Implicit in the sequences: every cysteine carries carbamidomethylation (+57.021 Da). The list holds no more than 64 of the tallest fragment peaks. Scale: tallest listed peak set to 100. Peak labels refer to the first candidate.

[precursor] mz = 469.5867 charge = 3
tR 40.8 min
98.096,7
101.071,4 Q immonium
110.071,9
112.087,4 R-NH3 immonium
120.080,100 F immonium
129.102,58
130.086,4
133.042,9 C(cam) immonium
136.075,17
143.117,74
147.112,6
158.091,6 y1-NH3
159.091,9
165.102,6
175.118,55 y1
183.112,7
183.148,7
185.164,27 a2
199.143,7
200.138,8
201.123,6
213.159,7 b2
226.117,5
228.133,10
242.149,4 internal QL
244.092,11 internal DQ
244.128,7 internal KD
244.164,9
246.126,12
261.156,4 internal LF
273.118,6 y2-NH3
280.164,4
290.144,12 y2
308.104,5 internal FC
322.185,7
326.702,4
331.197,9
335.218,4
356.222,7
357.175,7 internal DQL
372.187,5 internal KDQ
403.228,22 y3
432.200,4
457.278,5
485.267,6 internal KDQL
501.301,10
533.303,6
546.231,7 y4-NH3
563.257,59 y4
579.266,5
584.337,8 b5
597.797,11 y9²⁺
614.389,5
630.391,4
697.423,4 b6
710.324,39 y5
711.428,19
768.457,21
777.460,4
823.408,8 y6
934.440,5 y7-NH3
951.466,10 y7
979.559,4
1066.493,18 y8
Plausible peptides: {"IVKDQLFCLDR": "99%"}
Modified residues: only the fixed ones
Elemental formula: C62H103N17O18S
Calculated mass: 1405.7388 Da
Precursor mass error: -0.4 ppm
Explained intensity: 55%
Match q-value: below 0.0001
Neutral mass: 1405.738 Da
Residues the ladder does not order: I1-V2

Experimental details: Species of origin: Phaeodactylum tricornutum. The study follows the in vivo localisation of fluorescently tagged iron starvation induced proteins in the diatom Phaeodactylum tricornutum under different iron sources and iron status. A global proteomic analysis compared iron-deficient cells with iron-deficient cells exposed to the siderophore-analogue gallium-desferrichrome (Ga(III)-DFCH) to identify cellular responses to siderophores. Sample details: material: cells. The digesting enzyme was trypsin. The spectra were recorded on Q Exactive Plus.